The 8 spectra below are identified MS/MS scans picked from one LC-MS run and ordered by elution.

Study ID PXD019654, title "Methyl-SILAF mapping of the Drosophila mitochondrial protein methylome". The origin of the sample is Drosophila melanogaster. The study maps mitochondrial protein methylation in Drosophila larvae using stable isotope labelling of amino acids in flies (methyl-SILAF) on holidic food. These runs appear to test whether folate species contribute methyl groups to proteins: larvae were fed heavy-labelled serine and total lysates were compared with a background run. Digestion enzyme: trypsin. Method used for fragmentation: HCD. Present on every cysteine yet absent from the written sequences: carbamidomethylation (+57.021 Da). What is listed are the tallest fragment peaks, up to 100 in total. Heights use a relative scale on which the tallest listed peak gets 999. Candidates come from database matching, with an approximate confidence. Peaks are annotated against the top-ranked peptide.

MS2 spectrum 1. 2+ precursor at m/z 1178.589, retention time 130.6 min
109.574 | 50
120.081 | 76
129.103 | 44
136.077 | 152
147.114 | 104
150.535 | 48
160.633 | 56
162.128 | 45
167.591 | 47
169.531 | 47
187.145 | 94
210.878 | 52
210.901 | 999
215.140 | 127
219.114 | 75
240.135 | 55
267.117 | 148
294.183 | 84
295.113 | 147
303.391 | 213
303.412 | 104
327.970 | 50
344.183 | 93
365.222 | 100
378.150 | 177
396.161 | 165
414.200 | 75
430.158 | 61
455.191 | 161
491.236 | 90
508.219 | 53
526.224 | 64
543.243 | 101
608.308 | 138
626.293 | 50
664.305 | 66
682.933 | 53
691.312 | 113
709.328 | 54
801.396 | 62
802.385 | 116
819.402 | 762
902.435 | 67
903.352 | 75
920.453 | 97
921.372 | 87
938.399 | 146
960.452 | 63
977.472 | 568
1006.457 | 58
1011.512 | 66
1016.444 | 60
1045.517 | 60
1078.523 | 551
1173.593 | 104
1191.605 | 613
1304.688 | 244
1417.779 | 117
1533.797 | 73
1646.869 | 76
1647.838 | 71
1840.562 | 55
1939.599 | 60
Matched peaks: 120.081 imm. F | 129.103 y1-H2O | 136.077 imm. Y | 147.114 y1 | 187.145 TL-CO internal | 215.140 TL internal | 219.114 AF internal | 267.117 a2 | 294.183 y2 | 295.113 b2 | 344.183 TLE internal | 365.222 y3 | 378.150 b3-H2O | 396.161 b3 | 414.200 ANDL internal | 430.158 EAND internal | 455.191 PNGAD internal | 491.236 b4-H2O | 608.308 y6 | 691.312 b6-H2O | 709.328 b6 | 801.396 y8-H2O | 802.385 y8-NH3 | 819.402 y8 | 902.435 y9-H2O | 920.453 y9 | 921.372 b8-NH3 | 938.399 b8 | 960.452 y10-NH3 | 977.472 y10 | 1078.523 y11 | 1173.593 y12-H2O | 1191.605 y12 | 1304.688 y13 | 1417.779 y14
Leading candidate: YMTLEANDLILTGTPNGADAFK with an M+1 precursor
Confidence in the match: secure, 99%
Also possible: none close
Mods: none
Theoretical neutral mass: 2354.1464 Da
Order not shown by the fragments: Y1-M2, L4-A6, N7-D8, P15-N16, G17-D19

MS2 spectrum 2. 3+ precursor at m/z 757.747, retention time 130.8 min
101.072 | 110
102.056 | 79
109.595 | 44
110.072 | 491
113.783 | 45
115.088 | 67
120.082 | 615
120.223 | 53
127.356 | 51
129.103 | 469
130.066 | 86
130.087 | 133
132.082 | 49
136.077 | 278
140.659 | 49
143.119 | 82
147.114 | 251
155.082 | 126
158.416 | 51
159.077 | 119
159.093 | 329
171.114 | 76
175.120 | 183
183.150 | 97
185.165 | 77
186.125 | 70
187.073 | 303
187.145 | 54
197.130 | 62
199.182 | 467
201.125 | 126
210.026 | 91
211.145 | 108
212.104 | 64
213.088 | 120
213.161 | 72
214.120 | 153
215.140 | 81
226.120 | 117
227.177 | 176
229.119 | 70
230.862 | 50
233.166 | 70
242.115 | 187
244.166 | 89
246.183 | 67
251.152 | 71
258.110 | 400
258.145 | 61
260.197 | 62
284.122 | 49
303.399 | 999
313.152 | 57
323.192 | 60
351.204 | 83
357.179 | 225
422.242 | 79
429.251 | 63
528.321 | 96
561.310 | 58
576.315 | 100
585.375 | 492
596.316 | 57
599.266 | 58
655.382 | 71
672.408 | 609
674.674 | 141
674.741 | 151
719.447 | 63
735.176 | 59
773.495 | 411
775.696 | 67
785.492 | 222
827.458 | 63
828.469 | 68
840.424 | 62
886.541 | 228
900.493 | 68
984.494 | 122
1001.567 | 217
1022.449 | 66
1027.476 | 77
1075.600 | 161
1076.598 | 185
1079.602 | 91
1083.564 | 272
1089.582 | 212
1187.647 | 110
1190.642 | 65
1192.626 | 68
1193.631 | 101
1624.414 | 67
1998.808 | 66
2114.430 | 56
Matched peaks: 101.072 imm. Q | 110.072 imm. H | 136.077 imm. Y | 159.093 imm. W | 175.120 y1 | 199.182 a2 | 227.177 b2 | 585.375 y5 | 655.382 y6-NH3 | 672.408 y6 | 785.492 y7 | 886.541 y8 | 984.494 b8 | 1001.567 y9 | 1083.564 b9 | 1187.647 y10
Leading candidate: LLNSYHQQVWDTLSPILSR with an M+1 precursor
Confidence in the match: probable, 90%
Also possible: none close
Mods: none
Theoretical neutral mass: 2269.1855 Da
Protein match: Xaa-Pro aminopeptidase ApepP (ApepP, Q9VJG0)
Order not shown by the fragments: N3-Q8, P15-S18

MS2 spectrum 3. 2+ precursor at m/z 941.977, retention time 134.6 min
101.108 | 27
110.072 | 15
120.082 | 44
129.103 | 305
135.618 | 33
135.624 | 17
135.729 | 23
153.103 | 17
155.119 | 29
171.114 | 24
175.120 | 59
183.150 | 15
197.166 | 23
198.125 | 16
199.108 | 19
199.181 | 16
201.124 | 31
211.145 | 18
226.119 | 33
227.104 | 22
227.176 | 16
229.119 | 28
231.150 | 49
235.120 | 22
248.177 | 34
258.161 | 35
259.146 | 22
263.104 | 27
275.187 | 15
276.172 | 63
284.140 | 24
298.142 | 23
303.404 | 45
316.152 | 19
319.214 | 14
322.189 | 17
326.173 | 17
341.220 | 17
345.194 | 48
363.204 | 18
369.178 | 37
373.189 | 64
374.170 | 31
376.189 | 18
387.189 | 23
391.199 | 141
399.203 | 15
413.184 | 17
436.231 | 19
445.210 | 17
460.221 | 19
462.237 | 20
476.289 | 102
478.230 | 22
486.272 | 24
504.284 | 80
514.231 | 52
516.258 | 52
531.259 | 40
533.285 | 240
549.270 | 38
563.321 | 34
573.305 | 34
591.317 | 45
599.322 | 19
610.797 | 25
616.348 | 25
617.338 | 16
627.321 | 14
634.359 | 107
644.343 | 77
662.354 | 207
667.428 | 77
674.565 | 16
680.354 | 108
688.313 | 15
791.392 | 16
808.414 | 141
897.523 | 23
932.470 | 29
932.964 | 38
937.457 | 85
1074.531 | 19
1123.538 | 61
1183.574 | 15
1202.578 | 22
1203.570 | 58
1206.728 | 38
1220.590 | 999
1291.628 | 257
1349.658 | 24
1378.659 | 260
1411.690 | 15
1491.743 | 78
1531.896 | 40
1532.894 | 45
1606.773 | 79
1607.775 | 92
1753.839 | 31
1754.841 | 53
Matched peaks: 101.108 a1 | 120.082 imm. F | 175.120 y1 | 201.124 LS internal | 229.119 DL internal | 248.177 a2 | 258.161 b2-H2O | 259.146 b2-NH3 | 263.104 FD internal | 276.172 b2 | 284.140 PW internal | 298.142 DLS-H2O internal | 316.152 DLS internal | 322.189 y2 | 363.204 a3 | 373.189 b3-H2O | 374.170 b3-NH3 | 376.189 FDL internal | 387.189 DLSA internal | 391.199 b3 | 413.184 PWE internal | 436.231 y3 | 476.289 a4 | 486.272 b4-H2O | 504.284 b4 | 516.258 y4-NH3 | 533.285 y4 | 563.321 a5 | 573.305 b5-H2O | 591.317 b5 | 610.797 y9++ | 634.359 a6 | 644.343 b6-H2O | 662.354 b6 | 680.354 y5 | 688.313 PWEQF internal | 791.392 y6-NH3 | 808.414 y6 | 932.470 precursor-H2O++ | 932.964 precursor-NH3++ | 937.457 y7 | 1074.531 b9 | 1123.538 y8 | 1203.570 y9-NH3 | 1220.590 y9 | 1291.628 y10 | 1349.658 b11 | 1378.659 y11 | 1491.743 y12 | 1606.773 y13 | 1607.775 y13 isotope | 1753.839 y14 | 1754.841 y14 isotope
Leading candidate: KFDLSAPWEQFPNFR with an M+1 precursor
Confidence in the match: secure, 99%
Also possible: none close
Mods: none
Theoretical neutral mass: 1880.9210 Da
Protein match: NADH dehydrogenase [ubiquinone] iron-sulfur protein 3, mitochondrial (ND-30, Q9VZU4)
Order not shown by the fragments: none

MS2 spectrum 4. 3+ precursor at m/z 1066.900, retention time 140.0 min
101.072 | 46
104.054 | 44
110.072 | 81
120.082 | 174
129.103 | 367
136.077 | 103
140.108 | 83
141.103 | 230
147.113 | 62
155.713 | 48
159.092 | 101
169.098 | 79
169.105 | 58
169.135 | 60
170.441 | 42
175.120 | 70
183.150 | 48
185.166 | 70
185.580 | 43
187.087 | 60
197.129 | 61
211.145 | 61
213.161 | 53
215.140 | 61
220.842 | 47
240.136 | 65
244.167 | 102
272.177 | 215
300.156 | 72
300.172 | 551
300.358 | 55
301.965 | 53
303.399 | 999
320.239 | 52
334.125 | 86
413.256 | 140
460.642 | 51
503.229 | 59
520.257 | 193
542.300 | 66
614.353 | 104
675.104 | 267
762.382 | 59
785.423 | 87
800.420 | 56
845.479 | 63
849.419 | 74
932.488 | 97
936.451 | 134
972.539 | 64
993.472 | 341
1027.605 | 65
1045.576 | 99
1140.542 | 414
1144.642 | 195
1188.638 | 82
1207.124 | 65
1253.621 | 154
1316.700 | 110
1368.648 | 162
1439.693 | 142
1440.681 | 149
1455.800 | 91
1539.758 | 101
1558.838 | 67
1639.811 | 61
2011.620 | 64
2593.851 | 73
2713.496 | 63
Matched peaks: 101.072 imm. Q | 104.054 imm. M | 120.082 imm. F | 129.103 y1-H2O | 147.113 y1 | 159.092 imm. W | 185.166 LV-CO internal | 197.129 LT-H2O internal | 213.161 LV internal | 215.140 LT internal | 272.177 a2 | 300.156 ADI internal | 300.172 b2 | 413.256 b3 | 503.229 y4-NH3 | 520.257 y4 | 542.300 b4 | 762.382 y6 | 785.423 b6 | 849.419 y7 | 932.488 b7 | 936.451 y8 | 972.539 b17++ | 993.472 y9 | 1045.576 b8 | 1140.542 y10 | 1144.642 b9 | 1253.621 y11 | 1316.700 b11 | 1368.648 y12 | 1439.693 y13 | 1639.811 y15
Leading candidate: LWLEKDFLVGDKLTVADIFGSSEINQMK with an M+2 precursor
Confidence in the match: secure, 99%
Also possible: none close
Mods: none
Theoretical neutral mass: 3195.6526 Da
Protein match: Glutathione S transferase T1 (GstT1, Q7K0B6)
Order not shown by the fragments: L1-W2, K5-D6, G10-D11, K12-L13, T14-V15, E23-I24, N25-M27

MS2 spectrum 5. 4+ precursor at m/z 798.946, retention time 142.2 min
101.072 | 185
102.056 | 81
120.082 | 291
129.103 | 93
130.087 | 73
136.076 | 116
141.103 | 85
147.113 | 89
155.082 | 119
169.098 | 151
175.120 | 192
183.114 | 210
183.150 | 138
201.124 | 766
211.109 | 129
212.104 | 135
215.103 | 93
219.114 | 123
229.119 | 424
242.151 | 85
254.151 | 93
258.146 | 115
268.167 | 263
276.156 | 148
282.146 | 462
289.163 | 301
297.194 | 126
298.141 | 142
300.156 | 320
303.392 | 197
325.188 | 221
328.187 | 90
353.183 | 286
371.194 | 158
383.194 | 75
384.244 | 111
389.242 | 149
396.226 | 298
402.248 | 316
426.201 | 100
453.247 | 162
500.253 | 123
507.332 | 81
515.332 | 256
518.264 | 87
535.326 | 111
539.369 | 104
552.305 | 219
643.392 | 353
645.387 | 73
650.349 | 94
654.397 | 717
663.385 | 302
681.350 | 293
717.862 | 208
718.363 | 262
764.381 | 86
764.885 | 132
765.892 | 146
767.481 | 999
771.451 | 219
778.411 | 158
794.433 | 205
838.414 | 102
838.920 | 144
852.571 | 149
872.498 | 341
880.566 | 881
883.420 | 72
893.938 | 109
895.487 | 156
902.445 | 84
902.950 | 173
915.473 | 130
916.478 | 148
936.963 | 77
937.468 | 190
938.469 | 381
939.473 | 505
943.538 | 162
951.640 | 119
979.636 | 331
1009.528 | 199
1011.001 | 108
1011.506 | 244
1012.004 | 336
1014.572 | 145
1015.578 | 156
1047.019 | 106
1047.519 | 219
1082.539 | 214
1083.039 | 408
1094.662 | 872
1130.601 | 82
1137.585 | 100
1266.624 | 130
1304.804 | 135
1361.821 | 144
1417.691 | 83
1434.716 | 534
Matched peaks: 101.072 imm. Q | 102.056 imm. E | 129.103 y1-H2O | 130.087 y1-NH3 | 136.076 imm. Y | 147.113 y1 | 212.104 GPG internal | 258.146 y2-H2O | 268.167 PLG internal | 276.156 y2 | 298.141 PAE internal | 325.188 LGPG internal | 328.187 IVD internal | 383.194 DPLG internal | 384.244 b7++ | 389.242 y3 | 396.226 PGLQ internal | 426.201 QPAE internal | 535.326 PLGPGL internal | 539.369 b5 | 552.305 y4 | 654.397 b6 | 681.350 y5 | 717.862 y12++ | 718.363 y12++ isotope | 767.481 b7 | 794.433 y6 | 852.571 a8 | 880.566 b8 | 895.487 y7 | 915.473 y16++ | 951.640 a9 | 979.636 b9 | 1009.528 y8 | 1094.662 b10 | 1137.585 y9 | 1266.624 y10 | 1304.804 b12 | 1361.821 b13 | 1417.691 y12-NH3 | 1434.716 y12
Leading candidate: RLGIVDLLVDPLGPGLQPAEQNTIEYLEK with an M+2 precursor
Confidence in the match: secure, 99%
Also possible: none close
Mods: none
Theoretical neutral mass: 3189.7285 Da
Protein match: Trifunctional enzyme subunit alpha, mitochondrial (Mtpalpha, Q9V397)
Order not shown by the fragments: R1-V5, P11-L12, P14-Q17, P18-A19

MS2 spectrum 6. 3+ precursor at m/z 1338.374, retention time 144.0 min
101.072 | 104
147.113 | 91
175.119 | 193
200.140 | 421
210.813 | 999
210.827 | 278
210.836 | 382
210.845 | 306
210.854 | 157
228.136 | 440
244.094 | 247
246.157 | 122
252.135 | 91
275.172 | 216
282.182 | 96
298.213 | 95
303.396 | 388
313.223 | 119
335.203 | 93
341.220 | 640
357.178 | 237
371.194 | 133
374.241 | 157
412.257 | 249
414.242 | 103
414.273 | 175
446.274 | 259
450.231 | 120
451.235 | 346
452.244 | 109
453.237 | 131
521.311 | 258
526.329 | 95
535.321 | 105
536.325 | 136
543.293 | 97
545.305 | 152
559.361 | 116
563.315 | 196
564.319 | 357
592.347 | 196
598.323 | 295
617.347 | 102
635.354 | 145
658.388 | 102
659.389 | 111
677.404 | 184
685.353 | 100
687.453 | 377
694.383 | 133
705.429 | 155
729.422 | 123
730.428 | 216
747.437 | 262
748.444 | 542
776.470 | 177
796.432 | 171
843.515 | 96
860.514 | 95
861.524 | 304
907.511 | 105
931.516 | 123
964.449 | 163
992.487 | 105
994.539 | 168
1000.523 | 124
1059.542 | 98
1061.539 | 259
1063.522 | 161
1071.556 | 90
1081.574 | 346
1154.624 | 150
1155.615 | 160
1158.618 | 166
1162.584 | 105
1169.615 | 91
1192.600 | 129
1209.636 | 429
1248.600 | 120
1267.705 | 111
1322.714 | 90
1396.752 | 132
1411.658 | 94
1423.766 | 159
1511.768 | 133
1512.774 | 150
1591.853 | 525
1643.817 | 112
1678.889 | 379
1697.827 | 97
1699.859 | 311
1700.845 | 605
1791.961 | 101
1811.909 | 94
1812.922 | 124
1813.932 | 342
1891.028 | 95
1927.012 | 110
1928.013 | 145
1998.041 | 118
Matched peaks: 101.072 imm. Q | 147.113 y1 | 200.140 a2 | 228.136 b2 | 275.172 y3 | 298.213 LLA internal | 313.223 a3 | 341.220 b3 | 357.178 LNE internal | 371.194 LAAD internal | 374.241 y4 | 412.257 b4 | 521.311 y5 | 592.347 y6 | 598.323 b6 | 694.383 b7-NH3 | 705.429 y7 | 776.470 y8 | 796.432 y16++ | 907.511 y9 | 994.539 y10 | 1059.542 b10 | 1061.539 b20++ | 1081.574 y11 | 1158.618 b11 | 1192.600 y12-NH3 | 1209.636 y12 | 1322.714 y13 | 1423.766 y14 | 1591.853 y16 | 1678.889 y17 | 1791.961 y18 | 1891.028 y19
Leading candidate: NLLAADLYNAVAADHLNENVVISPATIQSSMALAFVGAK with an M+1 precursor
Confidence in the match: secure, 98%
Also possible: none close
Mods: none
Theoretical neutral mass: 4011.0776 Da
Protein match: Serpin, putative (Spn43Ab, Q9U5W8)
Order not shown by the fragments: N1-L2, A5-D6, L7-A10, A12-V20, P24-A25, G37-A38

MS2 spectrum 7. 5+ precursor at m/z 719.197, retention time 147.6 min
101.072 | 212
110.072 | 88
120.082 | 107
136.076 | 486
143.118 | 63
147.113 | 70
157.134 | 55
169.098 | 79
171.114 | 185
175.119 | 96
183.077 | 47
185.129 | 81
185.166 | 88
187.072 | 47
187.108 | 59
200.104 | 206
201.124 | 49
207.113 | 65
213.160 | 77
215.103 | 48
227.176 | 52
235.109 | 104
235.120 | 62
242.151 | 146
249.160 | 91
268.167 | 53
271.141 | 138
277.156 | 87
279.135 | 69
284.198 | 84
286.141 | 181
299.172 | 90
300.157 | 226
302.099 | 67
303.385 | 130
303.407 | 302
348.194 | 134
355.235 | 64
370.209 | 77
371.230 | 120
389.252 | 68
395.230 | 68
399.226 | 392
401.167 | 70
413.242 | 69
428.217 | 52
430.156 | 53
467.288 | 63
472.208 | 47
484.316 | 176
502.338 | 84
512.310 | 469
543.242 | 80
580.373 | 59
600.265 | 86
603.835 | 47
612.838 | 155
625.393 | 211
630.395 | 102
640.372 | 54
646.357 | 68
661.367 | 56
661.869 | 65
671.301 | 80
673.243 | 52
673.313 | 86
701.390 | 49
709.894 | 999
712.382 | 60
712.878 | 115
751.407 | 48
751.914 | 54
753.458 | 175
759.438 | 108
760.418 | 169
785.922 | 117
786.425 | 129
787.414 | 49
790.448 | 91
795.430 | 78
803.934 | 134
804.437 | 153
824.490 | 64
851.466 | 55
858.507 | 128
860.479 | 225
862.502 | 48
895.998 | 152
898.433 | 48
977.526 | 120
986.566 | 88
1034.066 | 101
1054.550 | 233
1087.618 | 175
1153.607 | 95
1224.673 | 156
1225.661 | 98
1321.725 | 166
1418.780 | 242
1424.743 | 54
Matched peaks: 101.072 imm. Q | 110.072 imm. H | 136.076 imm. Y | 143.118 a2 | 157.134 AL-CO internal | 171.114 b2 | 175.119 y1 | 185.129 AL internal | 185.166 VI-CO internal | 187.072 GE internal | 187.108 DV-CO internal | 200.104 QA internal | 201.124 LS internal | 207.113 YA-CO internal | 213.160 VI internal | 215.103 DV internal | 227.176 IL internal | 235.109 YA internal | 235.120 PH internal | 242.151 LQ internal | 249.160 LY-CO internal | 271.141 AQA internal | 277.156 LY internal | 284.198 AVL internal | 286.141 GEV internal | 299.172 VAQ internal | 300.157 b3 | 302.099 ADD internal | 348.194 LYA internal | 355.235 ILQ internal | 370.209 VAQA internal | 371.230 a4 | 389.252 y3 | 399.226 b4 | 401.167 ADDV internal | 428.217 LQAD internal | 430.156 QADD internal | 484.316 a5 | 502.338 y4 | 512.310 b5 | 603.835 y10-H2O++ | 612.838 y10++ | 625.393 b6 | 630.395 y5 | 661.367 y11++ | 661.869 y11++ isotope | 709.894 y12++ | 751.407 y13-H2O++ | 751.914 y13-H2O++ isotope | 753.458 b7 | 759.438 y6 | 760.418 y13++ | 803.934 y14++ | 804.437 y14++ isotope | 824.490 b8 | 851.466 y15-H2O++ | 858.507 y7 | 860.479 y15++ | 895.998 y16++ | 977.526 y17++ | 986.566 y8 | 1034.066 y18++ | 1054.550 b10 | 1087.618 y9 | 1153.607 b11 | 1224.673 y10 | 1321.725 y11 | 1418.780 y12
Leading candidate: LGEVILQADDVAQAVLYALSTPPHTQVEQITLR with an M+3 precursor
Confidence in the match: secure, 98%
Also possible: none close
Mods: none
Theoretical neutral mass: 3587.9199 Da
Order not shown by the fragments: L1-G2, A12-V15, T31-L32

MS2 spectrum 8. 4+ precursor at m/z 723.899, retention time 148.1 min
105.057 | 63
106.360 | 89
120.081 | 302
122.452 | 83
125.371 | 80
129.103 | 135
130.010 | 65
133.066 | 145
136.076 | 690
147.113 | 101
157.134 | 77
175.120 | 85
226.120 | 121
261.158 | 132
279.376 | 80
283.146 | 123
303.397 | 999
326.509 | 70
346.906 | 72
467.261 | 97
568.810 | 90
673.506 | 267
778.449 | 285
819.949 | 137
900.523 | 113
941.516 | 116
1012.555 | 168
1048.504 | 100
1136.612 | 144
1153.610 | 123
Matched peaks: 129.103 y1-H2O | 136.076 imm. Y | 147.113 y1 | 261.158 y2 | 467.261 b5 | 778.449 b8 | 941.516 b9 | 1012.555 b10 | 1153.610 y10
Leading candidate: LGPQAPTIYAIEGAVSVAGHALSWLQNK with an M+1 precursor
Confidence in the match: probable, 90%
Also possible: none close
Mods: none
Theoretical neutral mass: 2890.5341 Da
Protein match: glycerol kinase (Gk2, Q961K9)
Order not shown by the fragments: L1-A5, P6-I8, I11-A18, G19-Q26